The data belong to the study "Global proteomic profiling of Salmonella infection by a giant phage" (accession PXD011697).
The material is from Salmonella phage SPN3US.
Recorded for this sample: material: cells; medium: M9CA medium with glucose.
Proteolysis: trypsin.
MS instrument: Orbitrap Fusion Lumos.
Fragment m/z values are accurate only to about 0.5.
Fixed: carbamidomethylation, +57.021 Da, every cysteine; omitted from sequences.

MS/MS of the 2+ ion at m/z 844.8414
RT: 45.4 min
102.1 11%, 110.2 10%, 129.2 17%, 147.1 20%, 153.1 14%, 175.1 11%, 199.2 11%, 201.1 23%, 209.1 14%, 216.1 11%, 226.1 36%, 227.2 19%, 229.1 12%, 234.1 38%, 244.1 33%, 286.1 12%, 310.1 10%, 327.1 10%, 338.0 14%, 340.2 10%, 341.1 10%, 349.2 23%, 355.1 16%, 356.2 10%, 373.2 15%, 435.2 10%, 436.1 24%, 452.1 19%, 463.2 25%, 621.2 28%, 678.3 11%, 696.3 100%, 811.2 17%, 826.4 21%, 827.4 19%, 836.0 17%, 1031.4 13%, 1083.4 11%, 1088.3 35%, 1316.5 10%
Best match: ENEPMGGYDPYSN(+0.98)SK (very strong)
Theoretical neutral mass: 1687.6672 Da
Cleavages seen: 10 of 14
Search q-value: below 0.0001
Order not shown by the fragments: E1-N2, P4-M5, G7-Y8, P10-Y11
Peak labels: a1 (102.1), y1 (147.1), a2 or y2-H2O (216.1), b2-H2O (226.1), y2 (234.1), b2 (244.1), y3 (349.2), b3-H2O (355.1), b3 (373.2), y4 (436.1), b4-H2O (452.1), y6-H2O (678.3), y6 (696.3), y7 (811.2), prec-H2O++ (836.0), y9 (1031.4), y10 (1088.3), y12 (1316.5)